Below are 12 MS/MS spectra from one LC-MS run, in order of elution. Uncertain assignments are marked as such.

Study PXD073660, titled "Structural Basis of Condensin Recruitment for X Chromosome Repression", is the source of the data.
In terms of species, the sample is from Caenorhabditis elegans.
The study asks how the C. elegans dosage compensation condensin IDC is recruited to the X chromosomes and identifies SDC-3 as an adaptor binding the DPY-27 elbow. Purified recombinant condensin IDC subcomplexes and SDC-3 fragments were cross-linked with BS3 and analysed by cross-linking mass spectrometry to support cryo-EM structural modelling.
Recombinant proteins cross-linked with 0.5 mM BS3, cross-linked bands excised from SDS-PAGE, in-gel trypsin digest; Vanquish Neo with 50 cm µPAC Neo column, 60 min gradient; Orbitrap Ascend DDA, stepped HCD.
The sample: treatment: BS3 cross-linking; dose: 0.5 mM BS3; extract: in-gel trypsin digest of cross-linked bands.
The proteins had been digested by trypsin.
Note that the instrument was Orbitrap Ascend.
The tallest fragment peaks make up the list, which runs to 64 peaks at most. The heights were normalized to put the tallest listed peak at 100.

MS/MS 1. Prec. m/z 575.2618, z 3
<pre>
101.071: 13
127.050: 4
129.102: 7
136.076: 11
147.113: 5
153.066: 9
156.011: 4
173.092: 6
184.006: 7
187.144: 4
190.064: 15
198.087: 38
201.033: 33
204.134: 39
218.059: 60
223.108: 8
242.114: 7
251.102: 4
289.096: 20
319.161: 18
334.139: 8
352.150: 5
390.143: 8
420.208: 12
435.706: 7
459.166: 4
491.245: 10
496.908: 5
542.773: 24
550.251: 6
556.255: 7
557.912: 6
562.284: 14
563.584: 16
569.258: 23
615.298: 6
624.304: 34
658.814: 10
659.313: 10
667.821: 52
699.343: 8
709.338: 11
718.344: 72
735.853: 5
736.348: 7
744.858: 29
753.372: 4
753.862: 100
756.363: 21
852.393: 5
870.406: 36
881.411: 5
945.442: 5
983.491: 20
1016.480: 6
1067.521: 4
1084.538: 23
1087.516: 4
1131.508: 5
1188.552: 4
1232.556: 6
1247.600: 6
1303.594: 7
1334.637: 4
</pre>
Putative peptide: GC[Carbamidomethyl]ATSYTLNGHAATN[Deamidated]GK
Est. probability: 0.99
Competing matches: none
Elemental formula: C70H110N22O27S
Backbone bonds with an ion: 16 of 16
From protein: Mitotic chromosome and X-chromosome-associated protein mix-1 (mix-1, Q09591)
Location: 111-127
Identified fragments: y1-H2O (129.102); imm Y (136.076); y1 (147.113); AT internal (173.092); a2 (190.064); y2 (204.134); b2 (218.059); SY-CO internal (223.108); SY internal (251.102); b3 (289.096); y3 (319.161); TSY-H2O internal (334.139); TSY internal (352.150); b4 (390.143); y4 (420.208); y9++ (435.706); b5-H2O (459.166); y5 (491.245); y11++ (542.773); y16+++ (556.255); y6 (562.284); precursor-H2O+++ (569.258); y12-H2O++ (615.298); y12++ (624.304); y13-H2O++ (658.814); y13-NH3++ (659.313); y13++ (667.821); y7 (699.343); y14-H2O++ (709.338); y14++ (718.344); y15-H2O++ (744.858); y15++ (753.862); y8 (756.363); y9-H2O (852.393); y9 (870.406); y10 (983.491); y11-NH3 (1067.521); y11 (1084.538); y12 (1247.600); y13 (1334.637)

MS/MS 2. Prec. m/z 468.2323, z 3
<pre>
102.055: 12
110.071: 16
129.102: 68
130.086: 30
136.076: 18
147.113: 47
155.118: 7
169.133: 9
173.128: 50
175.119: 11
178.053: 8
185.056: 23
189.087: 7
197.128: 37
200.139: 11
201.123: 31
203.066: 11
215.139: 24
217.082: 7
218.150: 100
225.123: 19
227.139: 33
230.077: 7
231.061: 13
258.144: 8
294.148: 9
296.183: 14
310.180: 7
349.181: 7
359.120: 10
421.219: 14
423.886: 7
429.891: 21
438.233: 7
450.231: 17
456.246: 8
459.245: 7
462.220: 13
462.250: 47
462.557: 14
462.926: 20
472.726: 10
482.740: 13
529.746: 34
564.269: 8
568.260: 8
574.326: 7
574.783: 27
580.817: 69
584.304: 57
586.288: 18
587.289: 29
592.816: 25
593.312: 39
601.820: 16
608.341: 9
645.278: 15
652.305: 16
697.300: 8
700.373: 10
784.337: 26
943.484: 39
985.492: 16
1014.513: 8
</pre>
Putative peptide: [Delta:H(2)C(2)]-DLKVHSEEYEK
Est. probability: 0.65
Competing matches: none of these 0.35
Identified fragments: imm E (102.055); imm H (110.071); y1-H2O (129.102); y1-NH3 (130.086); imm Y (136.076); y1 (147.113); a2 (227.139); y2-H2O (258.144); b5++ (310.180); y10+++ (421.219); precursor-NH3+++ (462.557); b8++ (482.740); b9++ (564.269); y4 (568.260); y9++ (574.783); y5 (697.300); y6 (784.337)

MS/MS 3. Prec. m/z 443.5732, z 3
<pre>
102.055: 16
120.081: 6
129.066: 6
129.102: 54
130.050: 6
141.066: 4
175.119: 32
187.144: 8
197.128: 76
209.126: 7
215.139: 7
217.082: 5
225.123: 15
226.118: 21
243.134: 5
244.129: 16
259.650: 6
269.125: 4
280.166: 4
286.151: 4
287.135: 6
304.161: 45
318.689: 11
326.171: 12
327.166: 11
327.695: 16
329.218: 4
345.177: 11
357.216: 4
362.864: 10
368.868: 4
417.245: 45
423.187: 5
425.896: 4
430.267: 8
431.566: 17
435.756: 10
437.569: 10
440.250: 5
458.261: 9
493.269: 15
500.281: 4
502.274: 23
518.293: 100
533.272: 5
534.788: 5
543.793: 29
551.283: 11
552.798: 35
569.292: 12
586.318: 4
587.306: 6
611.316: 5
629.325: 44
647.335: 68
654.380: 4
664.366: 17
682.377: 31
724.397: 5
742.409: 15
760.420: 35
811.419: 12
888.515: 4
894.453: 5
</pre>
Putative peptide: ELTD[Dehydrated]KIETLER
Est. probability: 0.50
Competing matches: ELT[Dehydrated]DKIETLER 0.25; ELTDKIE[Dehydrated]TLER 0.10
The site of the modification is ambiguous.
From protein: Mitotic chromosome and X-chromosome-associated protein mix-1 (mix-1, Q09591)
Location: 986-996
Identified fragments under the best match: a1 (102.055); y1 (175.119); y3++ (209.126); a2 (215.139); b2-H2O (225.123); D[Dehydrated]K internal (226.118); b2 (243.134); y4++ (259.650); y2-H2O (286.151); y2-NH3 (287.135); y2 (304.161); b3-H2O (326.171); TD[Dehydrated]K internal (327.166); y9+++ (362.864); y3 (417.245); b4-H2O (423.187); y7-H2O++ (435.756); precursor-H2O+++ (437.569); LTD[Dehydrated]K internal (440.250); y8++ (493.269); y4-H2O (500.281); y4 (518.293); y9-H2O++ (534.788); y9++ (543.793); b5-H2O (551.283); b5 (569.292); y5-H2O (629.325); y5 (647.335); a6 (654.380); b6-H2O (664.366); b6 (682.377); y6-H2O (742.409); y6 (760.420); b7 (811.419); y7 (888.515); b8-H2O (894.453)

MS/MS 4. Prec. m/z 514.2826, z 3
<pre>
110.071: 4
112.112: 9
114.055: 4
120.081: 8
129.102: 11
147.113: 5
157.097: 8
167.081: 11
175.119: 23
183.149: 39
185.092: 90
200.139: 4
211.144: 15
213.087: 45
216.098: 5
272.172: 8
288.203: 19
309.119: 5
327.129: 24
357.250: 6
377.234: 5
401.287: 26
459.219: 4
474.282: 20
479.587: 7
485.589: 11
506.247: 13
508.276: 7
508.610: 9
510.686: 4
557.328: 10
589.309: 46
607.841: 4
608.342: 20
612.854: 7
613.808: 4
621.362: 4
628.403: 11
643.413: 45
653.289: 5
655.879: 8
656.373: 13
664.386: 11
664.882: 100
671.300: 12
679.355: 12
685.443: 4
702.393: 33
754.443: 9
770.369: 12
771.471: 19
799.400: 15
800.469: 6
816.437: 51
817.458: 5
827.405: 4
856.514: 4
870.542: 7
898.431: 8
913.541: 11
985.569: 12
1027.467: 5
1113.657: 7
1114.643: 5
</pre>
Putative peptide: [Delta:H(2)C(2)]-DASQKDVQELLLR
Est. probability: 0.75
Competing matches: none of these 0.25
Identified fragments: a1 (114.055); y1 (175.119); a2 (185.092); b2 (213.087); SQ internal (216.098); y2 (288.203); y6-H2O++ (377.234); y3 (401.287); SQKD internal (459.219); precursor-H2O+++ (508.276); precursor-NH3+++ (508.610); y9++ (557.328); y10-NH3++ (612.854); y10++ (621.362); y5 (643.413); b6-H2O (653.289); y11-H2O++ (655.879); y11-NH3++ (656.373); y11++ (664.882); b6 (671.300); y6-NH3 (754.443); b7 (770.369); y6 (771.471); y7 (870.542); b8 (898.431); y8 (985.569); b9 (1027.467); y9 (1113.657)

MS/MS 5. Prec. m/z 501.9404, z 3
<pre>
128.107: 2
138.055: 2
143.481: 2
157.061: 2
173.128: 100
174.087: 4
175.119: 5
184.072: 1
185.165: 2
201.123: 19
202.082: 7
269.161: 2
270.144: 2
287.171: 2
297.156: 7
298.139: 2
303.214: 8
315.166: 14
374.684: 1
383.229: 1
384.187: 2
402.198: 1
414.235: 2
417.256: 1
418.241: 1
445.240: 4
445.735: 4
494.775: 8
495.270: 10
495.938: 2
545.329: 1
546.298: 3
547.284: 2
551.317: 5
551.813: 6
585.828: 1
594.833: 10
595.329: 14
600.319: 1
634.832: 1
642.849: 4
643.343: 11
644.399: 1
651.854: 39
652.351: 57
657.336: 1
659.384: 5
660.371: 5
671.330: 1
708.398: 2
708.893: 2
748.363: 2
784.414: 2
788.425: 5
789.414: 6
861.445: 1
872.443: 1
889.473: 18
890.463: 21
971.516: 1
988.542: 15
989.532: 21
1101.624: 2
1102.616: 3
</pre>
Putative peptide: SLNSIVTELEN[Deamidated]KR
Est. probability: 0.95
Competing matches: none
Elemental formula: C63H110N18O24
Backbone bonds with an ion: 12 of 12
From protein: Chromosome condensation protein dpy-27 (dpy-27, P48996)
Location: 380-392
Identified fragments: a2 (173.128); NS-CO internal (174.087); y1 (175.119); NS-H2O internal (184.072); b2 (201.123); NS internal (202.082); a3 (287.171); b3-H2O (297.156); b3-NH3 (298.139); y2 (303.214); b3 (315.166); b4-H2O (384.187); b4 (402.198); NSIV internal (414.235); y3 (418.241); y7++ (445.735); y8++ (495.270); precursor-H2O+++ (495.938); y4 (547.284); y9++ (551.813); y10++ (595.329); y5-NH3 (643.343); y11++ (652.351); y5 (660.371); y12++ (708.893); y6 (789.414); y7-H2O (872.443); y7 (890.463); y8-H2O (971.516); y8 (989.532); y9 (1102.616)

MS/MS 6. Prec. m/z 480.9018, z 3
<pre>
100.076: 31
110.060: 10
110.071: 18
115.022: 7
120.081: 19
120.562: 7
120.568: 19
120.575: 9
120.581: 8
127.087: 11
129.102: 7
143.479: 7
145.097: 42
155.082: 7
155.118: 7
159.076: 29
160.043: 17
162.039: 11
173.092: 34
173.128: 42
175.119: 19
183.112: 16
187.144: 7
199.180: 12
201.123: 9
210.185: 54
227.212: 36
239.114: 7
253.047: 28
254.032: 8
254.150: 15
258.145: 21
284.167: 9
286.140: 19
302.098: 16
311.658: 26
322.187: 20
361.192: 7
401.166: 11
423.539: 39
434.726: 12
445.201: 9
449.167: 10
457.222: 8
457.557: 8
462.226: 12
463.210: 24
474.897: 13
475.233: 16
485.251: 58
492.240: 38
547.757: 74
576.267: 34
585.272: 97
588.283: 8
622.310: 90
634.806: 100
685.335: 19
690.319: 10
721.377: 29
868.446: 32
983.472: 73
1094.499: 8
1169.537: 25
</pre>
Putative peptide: ATVE[Carbamidomethyl]DFVHYFR
Est. probability: 0.90
Competing matches: none
Elemental formula: C67H93N17O19
Backbone bonds with an ion: 10 of 10
From protein: Condensin complex subunit dpy-26 (dpy-26, G5EGE9)
Location: 785-795
Identified fragments: imm H (110.071); imm F (120.081); a2 (145.097); b2-H2O (155.082); b2 (173.092); TV-CO internal (173.128); y1 (175.119); TV-H2O internal (183.112); TV internal (201.123); b3-H2O (254.150); VE[Carbamidomethyl]-CO internal (258.145); VE[Carbamidomethyl] internal (286.140); E[Carbamidomethyl]D internal (302.098); y4++ (311.658); y2 (322.187); y5++ (361.192); VE[Carbamidomethyl]D internal (401.166); y9+++ (423.539); y6++ (434.726); E[Carbamidomethyl]DF internal (449.167); y10+++ (457.222); y10+++ iso1 (457.557); precursor-H2O+++ (474.897); precursor-H2O+++ iso1 (475.233); y3 (485.251); y7++ (492.240); y8-H2O++ (576.267); y8++ (585.272); y4 (622.310); y9++ (634.806); y10++ (685.335); y5 (721.377); y6 (868.446); y7 (983.472); y8 (1169.537)

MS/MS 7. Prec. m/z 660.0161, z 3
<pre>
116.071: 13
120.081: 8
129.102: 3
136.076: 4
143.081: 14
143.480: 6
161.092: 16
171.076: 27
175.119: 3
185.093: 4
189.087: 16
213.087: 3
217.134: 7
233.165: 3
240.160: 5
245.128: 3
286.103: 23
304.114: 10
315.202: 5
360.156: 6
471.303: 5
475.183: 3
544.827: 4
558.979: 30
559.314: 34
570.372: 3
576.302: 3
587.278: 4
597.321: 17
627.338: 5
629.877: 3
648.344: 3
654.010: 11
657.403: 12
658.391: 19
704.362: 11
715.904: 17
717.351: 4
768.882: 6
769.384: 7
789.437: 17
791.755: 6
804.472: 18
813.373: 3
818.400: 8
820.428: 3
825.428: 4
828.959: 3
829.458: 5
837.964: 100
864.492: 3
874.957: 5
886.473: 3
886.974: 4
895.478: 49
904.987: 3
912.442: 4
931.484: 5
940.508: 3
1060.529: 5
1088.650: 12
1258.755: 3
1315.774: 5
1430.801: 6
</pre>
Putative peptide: STDPFDGGIKFSVRPAK[Formyl]K
Est. probability: 0.10
Competing matches: STDPFDGGIK[Formyl]FSVRPAKK 0.10; STDPFDGGIKFS[Formyl]VRPAKK 0.10; none of these 0.70
The site of the modification is ambiguous.
Identified fragments under the best match: imm F (120.081); y1-H2O (129.102); a2 (161.092); b2-H2O (171.076); DP-CO internal (185.093); b2 (189.087); DP internal (213.087); PF-CO internal (217.134); PF internal (245.128); b3-H2O (286.103); b3 (304.114); DPF internal (360.156); DPFD internal (475.183); y9++ (544.827); y15+++ (558.979); y15+++ iso1 (559.314); PFDGGI internal (587.278); y16+++ (597.321); y11++ (629.877); precursor-H2O+++ (654.010); y12++ (658.391); y13++ (715.904); y14++ (789.437); y15-H2O++ (828.959); y15-NH3++ (829.458); y15++ (837.964); y16-H2O++ (886.473); y16-H2O++ iso1 (886.974); y16++ (895.478); y9 (1088.650); y11 (1258.755); y12 (1315.774); y13 (1430.801)

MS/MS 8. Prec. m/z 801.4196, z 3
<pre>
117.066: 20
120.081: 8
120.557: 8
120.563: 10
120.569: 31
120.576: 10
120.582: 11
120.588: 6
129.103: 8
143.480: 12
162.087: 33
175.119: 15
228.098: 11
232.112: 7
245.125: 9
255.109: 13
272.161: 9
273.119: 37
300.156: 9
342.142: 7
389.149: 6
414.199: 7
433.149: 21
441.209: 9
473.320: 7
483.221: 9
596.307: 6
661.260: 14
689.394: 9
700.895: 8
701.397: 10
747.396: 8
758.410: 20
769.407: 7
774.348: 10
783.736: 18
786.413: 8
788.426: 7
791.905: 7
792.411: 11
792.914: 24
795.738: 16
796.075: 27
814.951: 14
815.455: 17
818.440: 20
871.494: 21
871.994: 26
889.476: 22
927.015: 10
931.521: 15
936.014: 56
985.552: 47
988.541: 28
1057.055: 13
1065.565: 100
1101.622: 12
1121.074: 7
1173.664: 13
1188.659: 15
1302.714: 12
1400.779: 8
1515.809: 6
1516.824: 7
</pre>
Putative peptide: [Carbamidomethyl]-SQC[Carbamidomethyl]VELIDNINKIESEGLRK
Est. probability: 0.70
Competing matches: none of these 0.30
Identified fragments: a1 (117.066); y1-H2O (129.103); a2 (245.125); b2-H2O (255.109); b2 (273.119); EGL internal (300.156); C[Carbamidomethyl]VE internal (389.149); b3 (433.149); y4 (473.320); b5 (661.260); y6 (689.394); y12++ (700.895); y12++ iso1 (701.397); y13++ (758.410); b6 (774.348); b13++ (792.914); precursor-NH3+++ (795.738); precursor-NH3+++ iso1 (796.075); y14++ (814.951); y14++ iso1 (815.455); y7 (818.440); y15++ (871.494); y15++ iso1 (871.994); y16-H2O++ (927.015); y8 (931.521); y16++ (936.014); y17++ (985.552); y18-NH3++ (1057.055); y18++ (1065.565); y19-NH3++ (1121.074); y10 (1173.664); y12 (1400.779); y13 (1515.809); y13 iso1 (1516.824)

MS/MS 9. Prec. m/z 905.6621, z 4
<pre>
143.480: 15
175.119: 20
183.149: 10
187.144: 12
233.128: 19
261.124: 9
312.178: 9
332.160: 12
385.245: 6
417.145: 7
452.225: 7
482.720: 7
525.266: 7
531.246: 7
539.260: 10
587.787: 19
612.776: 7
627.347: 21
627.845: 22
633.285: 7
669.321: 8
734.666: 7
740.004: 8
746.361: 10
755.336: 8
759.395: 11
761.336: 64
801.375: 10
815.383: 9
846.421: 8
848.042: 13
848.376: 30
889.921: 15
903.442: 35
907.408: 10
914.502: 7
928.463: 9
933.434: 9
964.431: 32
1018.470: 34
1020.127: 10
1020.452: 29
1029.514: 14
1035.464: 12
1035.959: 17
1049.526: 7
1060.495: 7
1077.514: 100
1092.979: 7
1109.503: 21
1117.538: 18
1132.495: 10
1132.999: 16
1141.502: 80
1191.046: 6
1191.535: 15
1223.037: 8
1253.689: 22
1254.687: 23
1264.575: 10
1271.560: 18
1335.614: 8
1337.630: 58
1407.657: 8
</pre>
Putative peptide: no reliable match

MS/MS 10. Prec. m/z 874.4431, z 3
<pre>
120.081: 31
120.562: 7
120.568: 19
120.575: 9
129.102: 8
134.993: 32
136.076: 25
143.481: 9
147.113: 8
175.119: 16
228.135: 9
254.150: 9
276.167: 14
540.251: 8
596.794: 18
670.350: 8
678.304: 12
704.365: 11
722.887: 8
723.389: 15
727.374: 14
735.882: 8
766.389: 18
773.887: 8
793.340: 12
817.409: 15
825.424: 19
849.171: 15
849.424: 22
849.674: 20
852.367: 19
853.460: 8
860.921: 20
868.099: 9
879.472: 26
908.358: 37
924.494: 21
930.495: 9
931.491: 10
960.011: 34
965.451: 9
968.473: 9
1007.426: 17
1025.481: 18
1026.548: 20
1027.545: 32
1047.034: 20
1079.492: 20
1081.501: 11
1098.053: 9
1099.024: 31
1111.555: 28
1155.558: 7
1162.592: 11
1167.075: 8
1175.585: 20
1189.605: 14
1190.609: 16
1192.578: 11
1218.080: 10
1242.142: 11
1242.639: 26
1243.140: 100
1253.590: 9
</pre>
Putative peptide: FMGAEQSTRALFMAVRC[Carbamidomethyl]LATFGR picked at isotope +1
Est. probability: 0.60
Competing matches: none of these 0.40
Identified fragments: imm F (120.081); y1 (175.119); b10++ (540.251); b11++ (596.794); precursor-H2O+++ (868.099); b10 (1079.492); y21-H2O++ (1162.592); b11 (1192.578)

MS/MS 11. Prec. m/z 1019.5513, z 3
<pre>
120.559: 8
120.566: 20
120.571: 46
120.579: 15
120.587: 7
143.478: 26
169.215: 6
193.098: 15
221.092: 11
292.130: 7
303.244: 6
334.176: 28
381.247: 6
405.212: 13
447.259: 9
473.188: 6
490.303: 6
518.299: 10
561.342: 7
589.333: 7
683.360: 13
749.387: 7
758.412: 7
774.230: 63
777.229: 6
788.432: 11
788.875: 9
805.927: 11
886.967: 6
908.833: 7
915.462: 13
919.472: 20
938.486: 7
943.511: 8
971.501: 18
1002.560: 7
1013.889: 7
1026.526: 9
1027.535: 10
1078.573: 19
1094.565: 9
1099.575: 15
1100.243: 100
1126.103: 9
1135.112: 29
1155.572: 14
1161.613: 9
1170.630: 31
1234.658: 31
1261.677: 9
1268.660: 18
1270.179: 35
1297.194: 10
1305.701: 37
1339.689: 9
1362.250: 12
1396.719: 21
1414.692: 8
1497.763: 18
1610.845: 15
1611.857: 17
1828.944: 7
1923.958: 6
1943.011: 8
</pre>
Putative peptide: GYILAAQALTLLW[Dioxidation]LTGALETLEGHSNLR
Est. probability: 0.90
Competing matches: none
Elemental formula: C138H222N36O42
Backbone bonds with an ion: 18 of 27
From protein: Condensin complex subunit capg-1 (capg-1, G5EFJ4)
Location: 405-432
Identified fragments: a2 (193.098); b2 (221.092); b3 (334.176); b4 (447.259); a5 (490.303); b5 (518.299); a6 (561.342); b6 (589.333); y6 (683.360); y14++ (749.387); b8 (788.432); y15++ (805.927); y17++ (971.501); b10 (1002.560); precursor-NH3+++ (1013.889); y9 (1026.526); y9 iso1 (1027.535); y19++ (1078.573); y20-H2O++ (1126.103); y20++ (1135.112); y10 (1155.572); y21-H2O++ (1161.613); y21++ (1170.630); y22++ (1234.658); y23-NH3++ (1261.677); y11 (1268.660); y23++ (1270.179); y24-NH3++ (1297.194); y24++ (1305.701); y12 (1339.689); y25++ (1362.250); y13 (1396.719); y14 (1497.763); y15 (1610.845); y15 iso1 (1611.857)

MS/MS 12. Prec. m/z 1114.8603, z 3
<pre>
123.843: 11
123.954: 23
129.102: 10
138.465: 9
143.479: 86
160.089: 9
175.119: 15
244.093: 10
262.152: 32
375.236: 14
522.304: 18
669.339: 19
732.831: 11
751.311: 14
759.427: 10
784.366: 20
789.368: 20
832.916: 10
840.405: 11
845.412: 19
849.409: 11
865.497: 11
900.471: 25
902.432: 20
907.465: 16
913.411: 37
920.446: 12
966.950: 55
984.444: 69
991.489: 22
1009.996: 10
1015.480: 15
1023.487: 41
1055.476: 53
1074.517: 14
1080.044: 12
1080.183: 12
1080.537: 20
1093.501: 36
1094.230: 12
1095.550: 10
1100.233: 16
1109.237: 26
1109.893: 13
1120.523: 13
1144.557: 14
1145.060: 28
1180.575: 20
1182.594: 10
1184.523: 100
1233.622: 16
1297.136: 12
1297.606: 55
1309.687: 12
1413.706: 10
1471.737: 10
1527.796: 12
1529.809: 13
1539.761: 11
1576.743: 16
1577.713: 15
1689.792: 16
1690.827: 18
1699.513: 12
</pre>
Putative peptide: SMC[Carbamidomethyl]SLVWRPSADIWNELIEAAEDM[Oxidation]FISR
Est. probability: 0.75
Competing matches: none of these 0.25
Identified fragments: y1 (175.119); NE internal (244.093); y2 (262.152); y3 (375.236); y4 (522.304); y5 (669.339); y6 (784.366); b14++ (845.412); y7-CH4SO (849.409); b15++ (902.432); y7 (913.411); y15++ (920.446); b16++ (966.950); y8 (984.444); y9-CH4SO (991.489); b17++ (1023.487); y9 (1055.476); b18++ (1080.044); b18++ iso1 (1080.537); y10-CH4SO (1120.523); b19++ (1144.557); b19++ iso1 (1145.060); y10 (1184.523); y11-CH4SO (1233.622); y11 (1297.606); y13 (1539.761); b14 (1689.792)